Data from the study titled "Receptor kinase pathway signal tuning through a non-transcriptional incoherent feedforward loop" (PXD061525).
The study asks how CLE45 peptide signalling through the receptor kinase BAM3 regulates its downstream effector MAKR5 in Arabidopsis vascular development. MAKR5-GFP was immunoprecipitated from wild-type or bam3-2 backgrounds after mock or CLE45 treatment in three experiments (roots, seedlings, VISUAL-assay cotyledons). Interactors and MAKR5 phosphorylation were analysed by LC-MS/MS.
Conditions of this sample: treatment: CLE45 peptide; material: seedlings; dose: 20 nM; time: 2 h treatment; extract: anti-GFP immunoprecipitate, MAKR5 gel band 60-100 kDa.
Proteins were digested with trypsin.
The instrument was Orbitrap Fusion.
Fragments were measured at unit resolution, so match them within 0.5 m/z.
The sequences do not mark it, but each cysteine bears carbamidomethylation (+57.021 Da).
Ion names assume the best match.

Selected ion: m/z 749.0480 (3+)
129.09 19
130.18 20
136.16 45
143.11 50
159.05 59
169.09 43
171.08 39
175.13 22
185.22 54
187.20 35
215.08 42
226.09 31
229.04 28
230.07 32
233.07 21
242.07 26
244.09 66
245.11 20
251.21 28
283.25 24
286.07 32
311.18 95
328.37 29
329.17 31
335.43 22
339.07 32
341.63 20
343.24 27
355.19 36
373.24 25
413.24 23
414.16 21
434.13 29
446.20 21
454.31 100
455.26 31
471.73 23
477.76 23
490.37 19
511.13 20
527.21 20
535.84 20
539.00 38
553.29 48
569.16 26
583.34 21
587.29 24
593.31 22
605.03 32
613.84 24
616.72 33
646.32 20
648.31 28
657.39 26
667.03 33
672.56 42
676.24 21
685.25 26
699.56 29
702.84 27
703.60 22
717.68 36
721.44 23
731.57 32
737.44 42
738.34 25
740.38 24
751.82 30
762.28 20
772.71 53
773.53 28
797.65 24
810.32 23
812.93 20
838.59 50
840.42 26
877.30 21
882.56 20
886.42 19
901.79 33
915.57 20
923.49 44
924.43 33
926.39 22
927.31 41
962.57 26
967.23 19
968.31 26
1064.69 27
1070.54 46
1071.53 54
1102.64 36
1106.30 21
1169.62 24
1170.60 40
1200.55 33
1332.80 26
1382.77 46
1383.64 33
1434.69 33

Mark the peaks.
[(373.24, "y3 +EPK"), (737.44, "y6 +NLH"), (923.49, "y7 +W"), (1070.54, "y8 +F"), (535.84, "y8(2+)"), (1169.62, "y9 +V"), (1332.80, "y10 +Y"), (667.03, "y10(2+)"), (717.68, "y11(2+) +T"), (539.00, "b10(2+)"), (129.09, "y1-H2O"), (169.09, "b2-H2O"), (187.20, "b2 or y3(2+)"), (226.09, "b3-H2O or y2-H2O"), (244.09, "b3 or y2"), (136.16, "imm(Y)"), (159.05, "imm(W)"), (738.34, "y6 13C"), (924.43, "y7 13C")]

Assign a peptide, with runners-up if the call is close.
1) EGGIDVIQTYVFWNLHEPK: 99%

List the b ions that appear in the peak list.
b10.

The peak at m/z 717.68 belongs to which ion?
The peak at m/z 717.68 belongs to y11(2+), i.e. the last 11 residues (TYVFWNLHEPK), charge 2+.